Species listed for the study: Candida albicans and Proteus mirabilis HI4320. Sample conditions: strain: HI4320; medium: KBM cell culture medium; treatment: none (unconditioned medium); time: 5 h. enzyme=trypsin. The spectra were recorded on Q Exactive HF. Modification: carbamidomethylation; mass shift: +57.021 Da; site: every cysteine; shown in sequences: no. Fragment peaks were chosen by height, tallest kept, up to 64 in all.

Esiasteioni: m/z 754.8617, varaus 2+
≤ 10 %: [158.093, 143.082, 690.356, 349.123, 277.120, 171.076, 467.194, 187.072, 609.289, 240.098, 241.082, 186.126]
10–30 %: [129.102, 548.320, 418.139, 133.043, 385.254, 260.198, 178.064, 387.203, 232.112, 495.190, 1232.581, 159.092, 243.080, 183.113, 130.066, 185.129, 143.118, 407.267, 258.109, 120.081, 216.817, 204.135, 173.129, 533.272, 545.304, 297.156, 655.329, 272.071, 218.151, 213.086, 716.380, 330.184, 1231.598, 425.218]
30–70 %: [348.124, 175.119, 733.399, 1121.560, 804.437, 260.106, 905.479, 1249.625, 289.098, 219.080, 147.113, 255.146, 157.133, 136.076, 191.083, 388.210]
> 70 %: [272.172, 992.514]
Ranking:
#1 VCQESTAGQYLPR (prob. 0.99)
PTMs: only the fixed ones; Elemental formula: C63H101N19O22S; Share of listed intensity explained: 54%; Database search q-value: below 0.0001; Source protein: Restriction endonuclease (PMI3141, B4F0V4); Species: Proteus mirabilis; Stretches of unproven order: V1-C2, G8-Q9
Assigned peaks:
272.172 → y2
992.514 → y9
175.119 → y1
733.399 → y6
1121.560 → y10
804.437 → y7
260.106 → b2
905.479 → y8
1249.625 → y11
289.098 → int CQ
255.146 → y2-NH3
136.076 → Y immonium
548.320 → y4
418.139 → int CQE
133.043 → C(cam) immonium
385.254 → y3
232.112 → a2
1232.581 → y11-NH3
258.109 → int QE
716.380 → y6-NH3
1231.598 → y11-H2O
158.093 → y1-NH3
240.098 → int QE-H2O